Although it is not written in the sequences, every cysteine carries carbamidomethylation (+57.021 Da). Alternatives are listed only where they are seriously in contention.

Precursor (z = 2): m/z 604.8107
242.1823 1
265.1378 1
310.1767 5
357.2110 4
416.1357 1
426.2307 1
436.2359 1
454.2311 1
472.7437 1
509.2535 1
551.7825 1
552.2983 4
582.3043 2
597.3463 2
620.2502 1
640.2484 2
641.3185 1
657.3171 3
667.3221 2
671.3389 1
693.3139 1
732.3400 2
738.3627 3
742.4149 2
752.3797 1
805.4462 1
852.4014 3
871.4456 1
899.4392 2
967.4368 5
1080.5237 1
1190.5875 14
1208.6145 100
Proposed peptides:
1) KIDNADLEYK [0.99]
PTMs: none
Share of listed intensity explained: 79%
From protein: RHO GTPase-activating protein RGD1 (RGD1, P38339)
Protein positions: 207-216
Protein's organism: Saccharomyces cerevisiae
Measured neutral mass: 1207.607 Da
Marked peaks: 310.1767 [y_2]; 552.2983 [y_4]; 667.3221 [y_5]; 738.3627 [y_6]; 852.4014 [y_7]; 967.4368 [y_8]; 1080.5237 [y_9]; 242.1823 [b_2]; 357.2110 [b_3]; 657.3171 [b_6]; 899.4392 [b_8]; 454.2311 [b_4-NH3]; 752.3797 [b_7-H2O]; 871.4456 [a_8]; 1208.6145 [precursor]; 416.1357 [int. DNAD]

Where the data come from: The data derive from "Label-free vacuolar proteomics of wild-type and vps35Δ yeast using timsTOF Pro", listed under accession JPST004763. Sample organism: Saccharomyces cerevisiae. Proteins were digested with trypsin. Instrument | timsTOF Pro.